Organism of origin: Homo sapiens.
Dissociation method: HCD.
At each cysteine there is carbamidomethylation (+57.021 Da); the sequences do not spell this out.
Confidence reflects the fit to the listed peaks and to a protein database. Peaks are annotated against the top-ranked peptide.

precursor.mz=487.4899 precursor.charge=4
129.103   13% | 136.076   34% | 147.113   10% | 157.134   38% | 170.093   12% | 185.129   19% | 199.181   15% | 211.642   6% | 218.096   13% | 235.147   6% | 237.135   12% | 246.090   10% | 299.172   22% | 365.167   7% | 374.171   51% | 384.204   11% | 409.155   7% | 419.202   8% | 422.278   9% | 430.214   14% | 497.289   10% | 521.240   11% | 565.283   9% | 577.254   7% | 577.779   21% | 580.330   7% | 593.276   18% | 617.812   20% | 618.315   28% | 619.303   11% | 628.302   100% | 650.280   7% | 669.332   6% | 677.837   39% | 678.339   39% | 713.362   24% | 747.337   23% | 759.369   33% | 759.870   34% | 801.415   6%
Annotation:
ion	m/z
y(1) +K	147.113
y(3) +FK	422.278
y(3)(2+)	211.642
y(6) +TYD	801.415
y(9)(2+) +SEH	577.779
y(10)(2+) +T	628.302
y(10)(3+)	419.202
y(11)(2+) +V	677.837
y(12)(2+) +Y	759.369
b(2) +AL	185.129
b(3) +N	299.172
b(4) +M	430.214
b(5) +Y	593.276
y(1)-H2O	129.103
y(10)-H2O(2+)	619.303
a(2)	157.134
a(5)	565.283
internal NM-CO	218.096
internal NM	246.090
internal NMY	409.155
imm. Y	136.076
y(11)(2+) isotope	678.339
y(12)(2+) isotope	759.870
Best candidate: ALNMYVTSEHTYDFKK
Probability: 0.99
Chemical formula: C88H131N21O27S
Theoretical neutral mass: 1945.9244 Da
Explained intensity: 67%
Bonds covered: 9 of 15
Taxon: Homo sapiens
Precursor neutral mass: 1945.930 Da